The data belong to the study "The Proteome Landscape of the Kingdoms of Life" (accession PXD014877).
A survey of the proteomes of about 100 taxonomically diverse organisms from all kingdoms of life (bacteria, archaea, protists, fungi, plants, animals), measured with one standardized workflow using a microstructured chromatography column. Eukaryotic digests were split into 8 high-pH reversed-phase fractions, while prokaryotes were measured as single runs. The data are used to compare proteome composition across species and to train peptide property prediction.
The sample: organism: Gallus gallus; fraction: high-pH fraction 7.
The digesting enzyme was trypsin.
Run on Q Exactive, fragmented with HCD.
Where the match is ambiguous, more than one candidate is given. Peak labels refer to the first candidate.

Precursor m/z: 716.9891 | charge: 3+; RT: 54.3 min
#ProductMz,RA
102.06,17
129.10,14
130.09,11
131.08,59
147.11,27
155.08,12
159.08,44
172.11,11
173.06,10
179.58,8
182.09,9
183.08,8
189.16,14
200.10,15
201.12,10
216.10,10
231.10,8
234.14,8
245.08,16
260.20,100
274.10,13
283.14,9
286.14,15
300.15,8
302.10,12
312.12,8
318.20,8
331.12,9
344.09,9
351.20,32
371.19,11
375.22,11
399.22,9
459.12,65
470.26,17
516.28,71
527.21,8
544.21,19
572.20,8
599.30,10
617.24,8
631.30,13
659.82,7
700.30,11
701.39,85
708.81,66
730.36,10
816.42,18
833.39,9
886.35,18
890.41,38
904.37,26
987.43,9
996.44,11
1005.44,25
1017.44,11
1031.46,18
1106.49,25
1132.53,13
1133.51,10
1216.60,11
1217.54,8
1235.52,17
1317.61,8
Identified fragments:
147.11  y1
701.39  y6
351.20  y6++
816.42  y7
1031.46  y20++
159.08  b2
216.10  b3
331.12  b4
129.10  y1-H2O
130.09  y1-NH3
987.43  y19-NH3++
131.08  a2
274.10  internal TGD
283.14  internal PGQ
302.10  internal GDE
102.06  imm. E
Candidate peptides:
1) SAGDEDGSLTGDEVDPGQSK(+57.02)K - long shot, 35%
2) other - likely, 65%